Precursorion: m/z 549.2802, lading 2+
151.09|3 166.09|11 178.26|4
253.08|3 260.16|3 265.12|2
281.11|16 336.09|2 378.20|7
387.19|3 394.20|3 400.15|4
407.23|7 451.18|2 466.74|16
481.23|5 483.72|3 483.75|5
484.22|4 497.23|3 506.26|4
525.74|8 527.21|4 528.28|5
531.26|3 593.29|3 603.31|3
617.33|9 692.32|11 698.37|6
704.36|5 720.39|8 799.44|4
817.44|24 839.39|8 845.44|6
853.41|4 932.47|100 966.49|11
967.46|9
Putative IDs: {"KEPVYSLDF": "75%", "YPATIASIDF": "15%"}
More than one peptide fits the precursor and some of the fragments.
Observed mass: 1096.546 Da
Annotated peaks for the first candidate:
mz,ion
166.09,y1
281.11,y2
394.20,y3
466.74,b8^2+
481.23,y4
617.33,b5
704.36,b6
799.44,b7-H2O
817.44,b7
932.47,b8
Likely also present: TYLPQSYLI (2+), giving b2 265.12, b3 378.20, b5 603.31, y6 720.39, b7 853.41, b8 966.49

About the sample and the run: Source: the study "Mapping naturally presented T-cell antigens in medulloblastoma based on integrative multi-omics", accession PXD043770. Sampled organism(s): Homo sapiens. Measurement was carried out with no protease digestion. Mass spectrometer Orbitrap Fusion Lumos, fragmentation CID.